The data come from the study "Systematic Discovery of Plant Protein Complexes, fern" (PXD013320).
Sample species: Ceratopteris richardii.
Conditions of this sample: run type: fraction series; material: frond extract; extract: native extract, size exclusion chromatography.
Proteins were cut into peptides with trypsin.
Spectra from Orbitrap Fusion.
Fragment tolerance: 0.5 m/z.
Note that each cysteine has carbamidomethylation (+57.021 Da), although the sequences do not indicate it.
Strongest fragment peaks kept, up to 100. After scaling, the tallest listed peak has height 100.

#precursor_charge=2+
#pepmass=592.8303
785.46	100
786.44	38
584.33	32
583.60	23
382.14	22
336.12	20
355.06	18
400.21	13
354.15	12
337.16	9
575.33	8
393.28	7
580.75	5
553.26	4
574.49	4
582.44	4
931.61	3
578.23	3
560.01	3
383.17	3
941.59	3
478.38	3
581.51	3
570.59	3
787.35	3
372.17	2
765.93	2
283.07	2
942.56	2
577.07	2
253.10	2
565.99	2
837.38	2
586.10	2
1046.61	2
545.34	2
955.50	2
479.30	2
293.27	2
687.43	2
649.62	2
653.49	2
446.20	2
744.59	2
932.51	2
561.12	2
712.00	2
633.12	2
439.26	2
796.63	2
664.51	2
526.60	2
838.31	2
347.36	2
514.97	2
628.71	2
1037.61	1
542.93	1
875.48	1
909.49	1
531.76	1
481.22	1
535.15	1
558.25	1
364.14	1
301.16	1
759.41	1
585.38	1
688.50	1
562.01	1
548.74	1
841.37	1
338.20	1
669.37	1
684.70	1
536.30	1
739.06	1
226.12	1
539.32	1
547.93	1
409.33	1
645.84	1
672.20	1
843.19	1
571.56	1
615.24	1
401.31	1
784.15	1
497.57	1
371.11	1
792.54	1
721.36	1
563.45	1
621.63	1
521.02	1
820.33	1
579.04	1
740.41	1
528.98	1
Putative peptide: ENGVPLEVISK
Estimated confidence: 99%
Elemental formula: C52H89N13O18
Precursor error: +1.0 ppm
Intensity explained: 52%
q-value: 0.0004
Source protein: allantoinase (KP509_04G032900, A0A8T2URS7)
Position in protein: 395-405
Organism: Ceratopteris richardii
Precursor neutral mass: 1183.646 Da
Order not shown by the fragments: E1-N2, G3-V4, P5-L6, E7-K11
Interpreted peaks: 283.07 (b3-18), 336.12 (y6-18^2+ or y6-17^2+), 372.17 (a4), 382.14 (b4-18), 393.28 (y7^2+), 400.21 (b4), 401.31 (b4 isotope), 575.33 (y5), 583.60 (precursor-18^2+), 785.46 (y7), 786.44 (y7 isotope), 941.59 (y9), 942.56 (y9 isotope)